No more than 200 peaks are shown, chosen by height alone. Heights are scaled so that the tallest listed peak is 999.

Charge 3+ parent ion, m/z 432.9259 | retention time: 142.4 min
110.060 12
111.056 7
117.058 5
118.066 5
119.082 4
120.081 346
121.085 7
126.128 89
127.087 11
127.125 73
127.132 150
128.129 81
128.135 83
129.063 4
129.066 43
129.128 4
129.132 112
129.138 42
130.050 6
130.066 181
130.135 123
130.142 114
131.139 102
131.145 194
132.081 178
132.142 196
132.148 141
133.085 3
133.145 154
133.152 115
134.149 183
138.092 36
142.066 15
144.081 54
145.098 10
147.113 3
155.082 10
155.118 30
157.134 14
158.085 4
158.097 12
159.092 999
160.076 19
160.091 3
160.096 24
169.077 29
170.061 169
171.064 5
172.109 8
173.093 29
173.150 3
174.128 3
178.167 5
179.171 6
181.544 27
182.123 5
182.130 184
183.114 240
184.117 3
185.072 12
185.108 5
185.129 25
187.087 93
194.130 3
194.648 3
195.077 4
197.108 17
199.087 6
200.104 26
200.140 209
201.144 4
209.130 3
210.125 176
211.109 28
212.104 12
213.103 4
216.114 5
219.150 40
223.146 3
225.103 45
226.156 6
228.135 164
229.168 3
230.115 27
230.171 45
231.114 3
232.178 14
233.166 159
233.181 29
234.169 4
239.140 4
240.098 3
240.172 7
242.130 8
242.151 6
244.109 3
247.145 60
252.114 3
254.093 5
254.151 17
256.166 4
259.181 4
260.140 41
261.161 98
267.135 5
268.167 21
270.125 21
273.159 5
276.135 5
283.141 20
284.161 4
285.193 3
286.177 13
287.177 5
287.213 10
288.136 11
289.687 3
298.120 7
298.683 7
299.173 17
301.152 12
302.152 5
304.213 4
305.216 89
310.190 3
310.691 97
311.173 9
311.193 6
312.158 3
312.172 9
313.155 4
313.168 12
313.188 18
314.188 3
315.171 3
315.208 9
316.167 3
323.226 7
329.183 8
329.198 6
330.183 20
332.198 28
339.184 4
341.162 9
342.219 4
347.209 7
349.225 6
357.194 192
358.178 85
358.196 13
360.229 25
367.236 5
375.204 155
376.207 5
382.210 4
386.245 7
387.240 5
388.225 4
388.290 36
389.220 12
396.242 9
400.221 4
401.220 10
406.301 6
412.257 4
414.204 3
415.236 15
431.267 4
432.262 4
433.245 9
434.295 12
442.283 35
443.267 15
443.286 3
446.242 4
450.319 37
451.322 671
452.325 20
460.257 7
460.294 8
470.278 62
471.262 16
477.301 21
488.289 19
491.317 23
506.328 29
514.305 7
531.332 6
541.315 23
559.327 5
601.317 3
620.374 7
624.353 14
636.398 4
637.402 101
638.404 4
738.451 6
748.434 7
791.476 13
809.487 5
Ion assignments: 451.322 = y_1, 637.402 = y_2, 738.451 = y_3, 809.487 = y_4, 228.135 = b_2, 375.204 = b_3, 488.289 = b_4, 559.327 = b_5, 620.374 = y_2-NH3, 310.691 = y_2-NH3^2, 791.476 = y_4-H2O, 396.242 = y_4-H2O^2, 210.125 = b_2-H2O, 211.109 = b_2-NH3, 357.194 = b_3-H2O, 358.178 = b_3-NH3, 470.278 = b_4-H2O, 471.262 = b_4-NH3, 541.315 = b_5-H2O, 200.140 = a_2, 347.209 = a_3, 460.294 = a_4, 531.332 = a_5, 145.098 = int AT-CO, 155.082 = int AT-H2O, 157.134 = int LA-CO, 173.093 = int AT, 185.129 = int LA, 219.150 = int VF-CO, 233.166 = int FL-CO, 247.145 = int VF, 260.140 = int TW-CO, 261.161 = int FL, 268.167 = int LAT-H2O, 270.125 = int TW-H2O, 286.177 = int LAT, 288.136 = int TW, 332.198 = int FLA, 360.229 = int VFL, 431.267 = int VFLA, 433.245 = int FLAT, 120.081 = imm F, 159.092 = imm W, 305.216 = whole tag, 126.128 = tag reporter, 127.125 = tag reporter, 127.132 = tag reporter, 128.129 = tag reporter, 128.135 = tag reporter, 129.128 = tag reporter, 129.132 = tag reporter, 129.138 = tag reporter, 130.135 = tag reporter, 130.142 = tag reporter, 131.139 = tag reporter, 131.145 = tag reporter, 132.142 = tag reporter, 132.148 = tag reporter, 133.145 = tag reporter, 133.152 = tag reporter, 134.149 = tag reporter, 121.085 = imm F 13C, 160.096 = imm W 13C, 201.144 = a_2 13C, 234.169 = int FL-CO 13C, 311.193 = y_2-NH3^2 13C, 358.196 = b_3-H2O 13C, 376.207 = b_3 13C, 452.325 = y_1 13C, 638.404 = y_2 13C
Best candidate: QVFLATWK(tmtpro)
Confidence in the match: 0.99
Next best: -
PTMs: a TMTpro tag on K8 | Formula: C57[13C]7H98N12[15N]2O14 | Theoretical neutral mass: 1295.7562 Da | Share of listed intensity explained: 72% | Bond coverage: 6 of 7 | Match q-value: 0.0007 | Neutral mass: 1295.756 Da

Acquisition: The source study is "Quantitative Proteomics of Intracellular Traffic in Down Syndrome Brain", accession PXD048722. Sample origin: Mus musculus. Sample details: strain: Ts65Dn x B6C3F1 offspring; material: cerebral cortex synaptic fraction; extract: Triton-insoluble synaptic fraction. Peptides were generated by digestion with trypsin. Analysis was carried out on Orbitrap Fusion.